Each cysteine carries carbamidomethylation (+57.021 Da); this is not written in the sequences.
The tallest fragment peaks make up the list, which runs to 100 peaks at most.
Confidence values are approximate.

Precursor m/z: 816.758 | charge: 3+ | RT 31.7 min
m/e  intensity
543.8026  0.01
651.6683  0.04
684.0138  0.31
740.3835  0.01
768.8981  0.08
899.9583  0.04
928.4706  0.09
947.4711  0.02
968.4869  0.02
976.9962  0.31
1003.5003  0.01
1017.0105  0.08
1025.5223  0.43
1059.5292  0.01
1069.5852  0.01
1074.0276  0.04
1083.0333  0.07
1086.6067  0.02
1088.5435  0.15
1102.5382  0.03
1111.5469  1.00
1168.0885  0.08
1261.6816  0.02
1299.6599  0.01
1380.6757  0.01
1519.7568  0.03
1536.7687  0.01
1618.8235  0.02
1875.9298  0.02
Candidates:
#1 LIGS[+27.9949]PPGYVGYTEGGQLTEAVRR (about even)
Ions assigned:
y10	1086.6067
y10++	543.8026
y13++	740.3835
y14	1536.7687
y14++	768.8981
y16++	899.9583
y17++	928.4706
y18++	976.9962
y19++	1025.5223
y20++	1083.0333
y21++	1111.5469
y22++	1168.0885
y10-NH3	1069.5852
y12-NH3	1299.6599
y14-NH3	1519.7568
y15-NH3	1618.8235
y18-NH3++	968.4869
y19-NH3++	1017.0105
y20-H2O++	1074.0276
y21-H2O++	1102.5382

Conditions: Sample origin: Arabidopsis thaliana. Sample details: material: rosette leaf, StrepTactin affinity eluate. Enzymatic digestion was performed using trypsin. Spectra were acquired on Q Exactive.